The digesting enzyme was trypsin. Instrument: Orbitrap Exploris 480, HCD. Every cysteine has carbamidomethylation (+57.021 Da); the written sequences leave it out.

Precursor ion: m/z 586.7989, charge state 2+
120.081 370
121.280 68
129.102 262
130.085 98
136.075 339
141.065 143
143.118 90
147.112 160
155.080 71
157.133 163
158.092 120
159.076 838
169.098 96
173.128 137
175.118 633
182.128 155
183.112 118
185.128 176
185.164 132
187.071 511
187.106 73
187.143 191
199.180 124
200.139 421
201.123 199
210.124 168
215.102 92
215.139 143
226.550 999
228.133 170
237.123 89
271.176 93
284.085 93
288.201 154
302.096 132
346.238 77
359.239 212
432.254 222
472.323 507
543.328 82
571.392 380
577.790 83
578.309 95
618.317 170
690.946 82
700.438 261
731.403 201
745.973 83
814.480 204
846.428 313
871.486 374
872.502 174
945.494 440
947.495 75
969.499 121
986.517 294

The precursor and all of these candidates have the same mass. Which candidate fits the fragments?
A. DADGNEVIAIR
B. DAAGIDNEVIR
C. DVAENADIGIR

A, which is DADGNEVIAIR. Ion types: b and y; matched: 11 for A, 4 for B and 3 for C.

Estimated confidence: confident, 99%
Marked peaks:
- int(IA-CO), 157.13
- y(1)-NH3, 158.09
- a(2), 159.08
- y(1), 175.12
- int(IA), 185.13
- b(2), 187.07
- y(2)-NH3, 271.18
- b(3)-H2O, 284.09
- y(2), 288.20
- b(3), 302.10
- y(3), 359.24
- y(4), 472.32
- y(5), 571.39
- precursor-H2O++, 577.79
- y(6), 700.44
- y(7), 814.48
- y(8), 871.49
- y(9)-NH3, 969.50
- y(9), 986.52